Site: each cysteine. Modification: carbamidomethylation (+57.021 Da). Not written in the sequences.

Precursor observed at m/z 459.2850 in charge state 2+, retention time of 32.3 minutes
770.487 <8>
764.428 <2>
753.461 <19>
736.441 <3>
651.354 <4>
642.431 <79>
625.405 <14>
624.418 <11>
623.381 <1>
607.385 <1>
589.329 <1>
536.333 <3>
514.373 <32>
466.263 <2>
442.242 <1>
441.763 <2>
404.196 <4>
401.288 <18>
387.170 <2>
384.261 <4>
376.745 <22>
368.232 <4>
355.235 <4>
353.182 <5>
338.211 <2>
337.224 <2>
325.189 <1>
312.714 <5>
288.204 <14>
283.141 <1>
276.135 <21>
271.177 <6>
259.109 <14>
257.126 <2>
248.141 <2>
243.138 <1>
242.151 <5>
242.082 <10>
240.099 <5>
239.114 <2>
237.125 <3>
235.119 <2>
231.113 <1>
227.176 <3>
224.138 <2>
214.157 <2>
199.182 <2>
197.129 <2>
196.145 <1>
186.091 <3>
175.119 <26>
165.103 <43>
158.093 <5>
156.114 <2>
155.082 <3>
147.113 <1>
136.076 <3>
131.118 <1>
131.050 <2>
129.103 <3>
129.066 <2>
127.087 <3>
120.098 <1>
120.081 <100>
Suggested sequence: FQQLLLR (prob. 0.99)
Calculated monoisotopic mass: 916.5494 Da
Precursor mass error: +6.5 ppm
Explained intensity: 69%
Bonds covered: 6 of 6
From protein: 5'-3' exonuclease PLD4 (Pld4, Q8BG07)
Location: 162-168
Species: Mus musculus
Labelled peaks:
ion	m/z
y1	175.119
y2	288.204
y3	401.288
y4	514.373
y5	642.431
y6	770.487
b2	276.135
b3	404.196
y1-NH3	158.093
y2-NH3	271.177
y3-NH3	384.261
y5-NH3	625.405
y6-NH3	753.461
b2-NH3	259.109
b3-NH3	387.170
a2	248.141
int LL-CO	199.182
int QL-CO	214.157
int LL	227.176
int QL	242.151
int QQ	257.126
int QLL	355.235
immonium F	120.081

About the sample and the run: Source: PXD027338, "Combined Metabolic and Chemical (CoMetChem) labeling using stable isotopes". Organism of origin: Mus musculus. Recorded for this sample: strain: RAW 264.7; material: histones from macrophage cell nuclei; extract: acid extraction, chemical acetylation with 13C4,D6-acetic anhydride, tryptic digest; method: nano-LC-MS/MS, Orbitrap, DDA with inclusion list. The proteins were cleaved with trypsin. Fragmentation mode: HCD.